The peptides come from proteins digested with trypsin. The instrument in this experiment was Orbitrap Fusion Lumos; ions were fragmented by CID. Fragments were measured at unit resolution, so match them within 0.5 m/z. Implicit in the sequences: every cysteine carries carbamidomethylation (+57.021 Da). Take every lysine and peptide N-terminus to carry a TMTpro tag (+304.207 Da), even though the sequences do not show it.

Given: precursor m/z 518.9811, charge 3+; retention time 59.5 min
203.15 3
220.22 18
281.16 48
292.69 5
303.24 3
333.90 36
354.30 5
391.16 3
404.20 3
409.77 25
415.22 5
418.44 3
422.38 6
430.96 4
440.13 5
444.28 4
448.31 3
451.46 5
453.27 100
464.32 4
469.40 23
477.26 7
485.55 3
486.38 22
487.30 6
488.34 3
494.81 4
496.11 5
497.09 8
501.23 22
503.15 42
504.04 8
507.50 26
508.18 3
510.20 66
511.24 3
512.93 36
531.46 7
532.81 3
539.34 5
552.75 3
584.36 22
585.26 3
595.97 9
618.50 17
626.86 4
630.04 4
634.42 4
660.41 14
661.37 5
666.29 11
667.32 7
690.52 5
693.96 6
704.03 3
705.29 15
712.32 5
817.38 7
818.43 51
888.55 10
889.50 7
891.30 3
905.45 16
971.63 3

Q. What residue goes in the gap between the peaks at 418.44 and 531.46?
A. The gap comes to 113.02. The residue that fits is leucine or isoleucine (L/I), residue mass 113.08.

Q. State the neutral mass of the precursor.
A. Mass (neutral) 1553.921 Da, computed as (m/z − 1.00728) × 3.

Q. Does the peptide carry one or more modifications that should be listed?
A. Nope.

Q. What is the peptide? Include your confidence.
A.
1. LLSPQQPALQR (99%)

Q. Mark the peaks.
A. 292.69 is y5++, 303.24 is y2+, 418.44 is b1+, 469.40 is y8++, 486.38 is b6++, 503.15 is a2+, 512.93 is y9++, 531.46 is b2+, 584.36 is y5+, 585.26 is y5+ isotope, 618.50 is b3+, 712.32 is y6+, 971.63 is b6+